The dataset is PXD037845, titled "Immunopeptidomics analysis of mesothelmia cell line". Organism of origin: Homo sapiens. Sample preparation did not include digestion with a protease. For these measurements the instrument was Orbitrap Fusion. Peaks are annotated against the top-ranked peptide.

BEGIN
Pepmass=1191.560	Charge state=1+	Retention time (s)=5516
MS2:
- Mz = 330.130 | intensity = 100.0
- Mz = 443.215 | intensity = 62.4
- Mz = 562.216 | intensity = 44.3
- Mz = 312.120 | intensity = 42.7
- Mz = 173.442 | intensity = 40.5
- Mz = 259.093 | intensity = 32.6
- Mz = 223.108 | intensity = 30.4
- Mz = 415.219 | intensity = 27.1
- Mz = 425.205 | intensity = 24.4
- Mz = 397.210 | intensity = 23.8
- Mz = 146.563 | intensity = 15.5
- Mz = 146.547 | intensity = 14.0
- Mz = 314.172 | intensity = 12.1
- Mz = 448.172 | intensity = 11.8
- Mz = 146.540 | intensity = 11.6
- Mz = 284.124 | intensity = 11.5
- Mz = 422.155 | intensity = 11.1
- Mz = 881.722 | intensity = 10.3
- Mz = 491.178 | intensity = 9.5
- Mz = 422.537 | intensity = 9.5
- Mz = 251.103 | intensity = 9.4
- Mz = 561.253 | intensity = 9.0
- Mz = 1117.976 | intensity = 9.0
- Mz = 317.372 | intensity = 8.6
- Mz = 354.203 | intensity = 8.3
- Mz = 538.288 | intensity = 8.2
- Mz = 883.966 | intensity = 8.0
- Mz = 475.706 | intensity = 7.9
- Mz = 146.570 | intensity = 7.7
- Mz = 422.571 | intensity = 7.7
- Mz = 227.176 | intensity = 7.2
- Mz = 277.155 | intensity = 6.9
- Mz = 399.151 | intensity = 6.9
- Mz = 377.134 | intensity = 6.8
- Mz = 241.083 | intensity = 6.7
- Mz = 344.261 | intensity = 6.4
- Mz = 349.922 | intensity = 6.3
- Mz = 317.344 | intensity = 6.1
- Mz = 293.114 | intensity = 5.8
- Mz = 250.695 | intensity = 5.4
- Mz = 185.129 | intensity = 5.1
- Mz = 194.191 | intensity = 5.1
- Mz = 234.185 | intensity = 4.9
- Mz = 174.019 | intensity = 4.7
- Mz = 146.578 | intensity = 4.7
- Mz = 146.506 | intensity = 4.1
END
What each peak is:
ion	m/z
y2 +GF	223.11
b2 +EE	259.09
b3 +A	330.13
b4 +I	443.22
b5-H2O	538.29
a4	415.22
EAI internal	314.17
Call: EEAIIYSYGF, fairly confident
Mods: none | Molecular formula: C57H78N10O18 | Share of listed intensity explained: 38% | Bonds covered: 4 of 9 | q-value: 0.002 | From protein: Serine palmitoyltransferase 1 (SPTLC1, O15269) | Location: 159-168 | Species: Homo sapiens | Observed mass: 1190.553 Da | Residues whose order the peaks leave open: I5-Y8, G9-F10